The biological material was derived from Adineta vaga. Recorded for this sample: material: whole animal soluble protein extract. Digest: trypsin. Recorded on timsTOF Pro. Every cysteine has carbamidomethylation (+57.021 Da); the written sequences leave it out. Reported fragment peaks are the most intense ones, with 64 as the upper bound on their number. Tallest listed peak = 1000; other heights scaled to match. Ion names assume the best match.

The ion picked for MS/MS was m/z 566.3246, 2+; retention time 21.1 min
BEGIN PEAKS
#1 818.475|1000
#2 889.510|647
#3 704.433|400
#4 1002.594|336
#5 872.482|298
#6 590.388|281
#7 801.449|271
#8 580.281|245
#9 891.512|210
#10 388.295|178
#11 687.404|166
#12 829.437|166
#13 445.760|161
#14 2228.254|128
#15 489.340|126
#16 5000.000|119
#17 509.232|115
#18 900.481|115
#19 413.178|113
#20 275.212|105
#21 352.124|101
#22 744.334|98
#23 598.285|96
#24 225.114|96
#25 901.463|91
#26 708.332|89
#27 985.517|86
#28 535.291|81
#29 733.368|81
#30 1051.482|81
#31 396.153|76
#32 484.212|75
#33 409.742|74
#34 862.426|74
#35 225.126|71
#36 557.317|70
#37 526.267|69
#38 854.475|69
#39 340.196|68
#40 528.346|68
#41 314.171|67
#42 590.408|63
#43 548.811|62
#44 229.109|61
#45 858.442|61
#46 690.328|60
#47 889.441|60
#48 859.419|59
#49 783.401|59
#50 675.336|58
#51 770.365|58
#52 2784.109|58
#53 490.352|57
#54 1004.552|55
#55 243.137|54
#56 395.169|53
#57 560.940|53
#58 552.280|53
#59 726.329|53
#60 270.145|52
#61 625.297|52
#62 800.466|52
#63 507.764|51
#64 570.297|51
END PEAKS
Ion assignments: [(275.212, "y2 +KK"), (388.295, "y3 +L"), (489.340, "y4 +T"), (590.388, "y5 +T"), (704.433, "y6 +N"), (818.475, "y7 +N"), (409.742, "y7++"), (889.510, "y8 +A"), (1002.594, "y9 +L"), (243.137, "b2 +[Acetyl]-SL"), (314.171, "b3 +A"), (687.404, "y6-NH3"), (800.466, "y7-H2O"), (801.449, "y7-NH3"), (872.482, "y8-NH3"), (225.126, "b2-H2O"), (625.297, "b6-H2O"), (557.317, "precursor-H2O++")]
Likeliest peptide: [Acetyl]-SLANNTTLKK
Confidence: 99%
Other candidates: none
Mods: acetylation on the N-terminus; Elemental formula: C48H86N14O17; Error: +4.5 ppm; Bond coverage: 8 of 9; Precursor neutral mass: 1130.635 Da